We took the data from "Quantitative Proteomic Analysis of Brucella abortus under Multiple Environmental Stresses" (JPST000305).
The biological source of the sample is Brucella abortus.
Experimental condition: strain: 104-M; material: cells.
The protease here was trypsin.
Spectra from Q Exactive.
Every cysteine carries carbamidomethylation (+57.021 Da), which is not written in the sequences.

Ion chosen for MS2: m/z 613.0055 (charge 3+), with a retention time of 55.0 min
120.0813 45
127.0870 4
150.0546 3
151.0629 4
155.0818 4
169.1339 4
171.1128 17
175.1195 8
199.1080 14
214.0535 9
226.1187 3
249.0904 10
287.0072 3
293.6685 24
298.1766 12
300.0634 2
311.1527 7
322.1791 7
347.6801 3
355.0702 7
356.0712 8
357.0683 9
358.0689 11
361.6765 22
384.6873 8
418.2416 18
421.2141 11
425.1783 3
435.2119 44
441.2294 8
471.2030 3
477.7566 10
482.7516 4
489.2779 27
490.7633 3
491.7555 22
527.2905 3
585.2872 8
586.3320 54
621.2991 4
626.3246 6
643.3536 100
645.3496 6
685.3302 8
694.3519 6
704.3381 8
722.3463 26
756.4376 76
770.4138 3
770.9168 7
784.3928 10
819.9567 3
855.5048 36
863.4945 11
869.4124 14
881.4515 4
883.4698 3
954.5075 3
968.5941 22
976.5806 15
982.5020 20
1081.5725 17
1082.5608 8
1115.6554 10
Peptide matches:
1. TPVTADHFLVLGPAGSVR | near certain
PTMs: none; Precursor error: +2.9 ppm; Explained intensity: 78%; Backbone bonds with an ion: 12 of 17; Observed mass: 1835.995 Da; Residues the ladder does not order: T1-P2, T4-D6, G15-V17
Fragment matches:
120.0813 45 immonium F
127.0870 4 internal GP-CO
150.0546 3 ?
151.0629 4 ?
155.0818 4 internal GP
169.1339 4 ?
171.1128 17 a2
175.1195 8 y1
199.1080 14 b2
214.0535 9 ?
226.1187 3 internal GPA
249.0904 10 ?
287.0072 3 ?
293.6685 24 y6 2+
298.1766 12 b3
300.0634 2 ?
311.1527 7 ?
322.1791 7 y7 2+
347.6801 3 ?
355.0702 7 ?
356.0712 8 ?
357.0683 9 ?
358.0689 11 ?
361.6765 22 b7 2+
384.6873 8 ?
418.2416 18 y4
421.2141 11 ?
425.1783 3 internal TADH
435.2119 44 b8 2+
441.2294 8 ?
471.2030 3 internal ADHF
477.7566 10 ?
482.7516 4 b9-H2O 2+
489.2779 27 y5
490.7633 3 ?
491.7555 22 b9 2+
527.2905 3 ?
585.2872 8 b6
586.3320 54 y6
621.2991 4 internal PVTADH
626.3246 6 y7-NH3
643.3536 100 y7
645.3496 6 ?
685.3302 8 ?
694.3519 6 a7
704.3381 8 b7-H2O
722.3463 26 b7
756.4376 76 y8
770.4138 3 y15 2+
770.9168 7 ?
784.3928 10 ?
819.9567 3 y16 2+
855.5048 36 y9
863.4945 11 ?
869.4124 14 b8
881.4515 4 ?
883.4698 3 ?
954.5075 3 a9
968.5941 22 y10
976.5806 15 ?
982.5020 20 b9
1081.5725 17 b10
1082.5608 8 ?
1115.6554 10 y11